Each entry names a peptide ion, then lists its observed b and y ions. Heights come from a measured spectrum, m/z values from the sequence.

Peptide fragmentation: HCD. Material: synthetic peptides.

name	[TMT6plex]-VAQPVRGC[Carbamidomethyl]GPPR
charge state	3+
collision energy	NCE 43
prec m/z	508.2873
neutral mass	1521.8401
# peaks
MZ:577.819 | int:100 | label:b9 2+
MZ:528.334 | int:88 | label:b3
MZ:400.276 | int:56 | label:b2
MZ:175.119 | int:42 | label:y1
MZ:643.298 | int:39 | label:y6
MZ:329.239 | int:31 | label:b1
MZ:597.812 | int:22 | label:y11 2+
MZ:426.246 | int:18 | label:y4
MZ:549.308 | int:17 | label:b8 2+
MZ:369.224 | int:12 | label:y3
MZ:498.264 | int:11 | label:y9 2+
MZ:440.782 | int:9 | label:b6 2+
MZ:586.277 | int:8 | label:y5
MZ:674.872 | int:7 | label:b11 2+
MZ:724.456 | int:6 | label:b5
MZ:272.172 | int:5 | label:y2
MZ:469.293 | int:4 | label:b7 2+
MZ:562.293 | int:3 | label:y10 2+
MZ:625.387 | int:1 | label:b4
MZ:995.520 | int:1 | label:y9
$$$$

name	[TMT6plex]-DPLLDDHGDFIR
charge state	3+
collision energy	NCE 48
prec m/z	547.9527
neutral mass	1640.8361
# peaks
MZ:345.197 | int:100 | label:b1
MZ:175.119 | int:45 | label:y1
MZ:442.250 | int:43 | label:b2
MZ:435.271 | int:39 | label:y3
MZ:555.334 | int:32 | label:b3
MZ:607.320 | int:28 | label:y5
MZ:744.379 | int:11 | label:y6
MZ:372.693 | int:7 | label:y6 2+
MZ:783.445 | int:6 | label:b5
MZ:898.472 | int:6 | label:b6
MZ:288.203 | int:5 | label:y2
MZ:550.298 | int:5 | label:y4
MZ:668.418 | int:4 | label:b4
MZ:604.293 | int:2 | label:b9 2+
MZ:859.406 | int:2 | label:y7
MZ:974.433 | int:2 | label:y8
MZ:430.206 | int:1 | label:y7 2+
MZ:1087.517 | int:1 | label:y9
$$$$

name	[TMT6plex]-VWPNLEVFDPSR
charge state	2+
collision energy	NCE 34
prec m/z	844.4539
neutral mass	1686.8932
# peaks
MZ:359.204 | int:100 | label:y3
MZ:329.239 | int:27 | label:b1
MZ:515.318 | int:23 | label:b2
MZ:1329.704 | int:18 | label:b9
MZ:1173.590 | int:11 | label:y10
MZ:175.119 | int:7 | label:y1
MZ:968.540 | int:5 | label:b6
MZ:1359.669 | int:5 | label:y11
MZ:720.367 | int:3 | label:y6
MZ:839.498 | int:3 | label:b5
MZ:680.338 | int:2 | label:y11 2+
MZ:726.414 | int:2 | label:b4
MZ:1067.609 | int:2 | label:b7
MZ:621.299 | int:1 | label:y5
MZ:849.410 | int:1 | label:y7
MZ:962.494 | int:1 | label:y8
MZ:1214.677 | int:1 | label:b8
$$$$

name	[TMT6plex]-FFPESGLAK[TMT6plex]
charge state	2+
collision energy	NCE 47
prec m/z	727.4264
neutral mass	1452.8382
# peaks
MZ:377.239 | int:100 | label:b1
MZ:376.276 | int:72 | label:y1
MZ:524.307 | int:34 | label:b2
MZ:447.313 | int:28 | label:y2
MZ:704.450 | int:14 | label:y5
MZ:617.418 | int:11 | label:y4
MZ:930.546 | int:11 | label:y7
MZ:560.397 | int:7 | label:y3
MZ:750.402 | int:6 | label:b4
MZ:833.493 | int:6 | label:y6
MZ:894.456 | int:6 | label:b6
MZ:837.434 | int:3 | label:b5
$$$$

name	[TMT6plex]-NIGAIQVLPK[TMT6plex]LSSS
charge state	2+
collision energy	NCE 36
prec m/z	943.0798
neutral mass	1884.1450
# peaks
MZ:847.509 | int:100 | label:y6
MZ:344.213 | int:90 | label:b1
MZ:585.356 | int:59 | label:b4
MZ:457.297 | int:43 | label:b2
MZ:826.498 | int:41 | label:b6
MZ:925.567 | int:37 | label:b7
MZ:698.440 | int:36 | label:b5
MZ:514.319 | int:31 | label:b3
MZ:1038.651 | int:30 | label:b8
MZ:746.984 | int:27 | label:b10 2+
MZ:960.593 | int:25 | label:y7
MZ:803.526 | int:14 | label:b11 2+
MZ:847.042 | int:10 | label:b12 2+
MZ:1187.720 | int:10 | label:y9
MZ:1059.661 | int:9 | label:y8
MZ:890.558 | int:5 | label:b13 2+
MZ:750.456 | int:4 | label:y5
MZ:1300.804 | int:4 | label:y10
MZ:1428.862 | int:4 | label:y12
MZ:1371.841 | int:1 | label:y11
$$$$

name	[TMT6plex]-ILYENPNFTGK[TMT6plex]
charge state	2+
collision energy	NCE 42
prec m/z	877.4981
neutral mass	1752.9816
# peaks
MZ:343.254 | int:100 | label:b1
MZ:456.338 | int:67 | label:b2
MZ:433.297 | int:36 | label:y2
MZ:619.402 | int:31 | label:b3
MZ:892.509 | int:30 | label:y6
MZ:748.444 | int:27 | label:b4
MZ:534.345 | int:26 | label:y3
MZ:376.276 | int:24 | label:y1
MZ:862.487 | int:16 | label:b5
MZ:681.413 | int:14 | label:y4
MZ:795.456 | int:7 | label:y5
MZ:1006.552 | int:4 | label:y7
MZ:1073.583 | int:3 | label:b7
MZ:959.540 | int:2 | label:b6
MZ:1135.594 | int:2 | label:y8
MZ:1298.658 | int:1 | label:y9
MZ:1411.742 | int:1 | label:y10
$$$$

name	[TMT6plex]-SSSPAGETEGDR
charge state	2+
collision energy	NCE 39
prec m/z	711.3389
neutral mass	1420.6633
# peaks
MZ:175.119 | int:100 | label:y1
MZ:347.167 | int:48 | label:y3
MZ:491.266 | int:44 | label:b3
MZ:931.412 | int:41 | label:y9
MZ:845.420 | int:28 | label:b7
MZ:577.258 | int:27 | label:y5
MZ:404.234 | int:22 | label:b2
MZ:317.202 | int:21 | label:b1
MZ:659.356 | int:21 | label:b5
MZ:1247.559 | int:21 | label:b11
MZ:1105.476 | int:18 | label:y11
MZ:1075.510 | int:16 | label:b9
MZ:716.378 | int:15 | label:b6
MZ:946.468 | int:15 | label:b8
MZ:1018.444 | int:13 | label:y10
MZ:763.322 | int:8 | label:y7
MZ:476.210 | int:7 | label:y4
$$$$